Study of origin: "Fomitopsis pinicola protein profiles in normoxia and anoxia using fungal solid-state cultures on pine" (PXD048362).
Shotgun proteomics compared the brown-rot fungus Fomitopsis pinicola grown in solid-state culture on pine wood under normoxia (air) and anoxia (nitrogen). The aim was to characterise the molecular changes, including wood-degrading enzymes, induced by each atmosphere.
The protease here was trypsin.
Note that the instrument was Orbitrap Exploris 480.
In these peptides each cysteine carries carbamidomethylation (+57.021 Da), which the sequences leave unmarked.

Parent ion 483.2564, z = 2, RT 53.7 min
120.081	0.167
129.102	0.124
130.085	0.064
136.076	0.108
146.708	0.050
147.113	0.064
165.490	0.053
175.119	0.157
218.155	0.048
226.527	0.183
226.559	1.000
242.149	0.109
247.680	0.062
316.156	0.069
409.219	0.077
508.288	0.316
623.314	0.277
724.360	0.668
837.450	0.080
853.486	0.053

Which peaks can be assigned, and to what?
{"y1 +R": 175.119, "y3 +FS": 409.219, "y4 +V": 508.288, "y5 +D": 623.314, "y6 +T": 724.360, "y7 +I": 837.450, "b3 +GAI": 242.149, "imm(F)": 120.081}

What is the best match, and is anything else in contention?
GAITDVFSR
P(correct): 99%

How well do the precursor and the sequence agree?
The computed m/z is 483.2562; the error is therefore +0.5 ppm.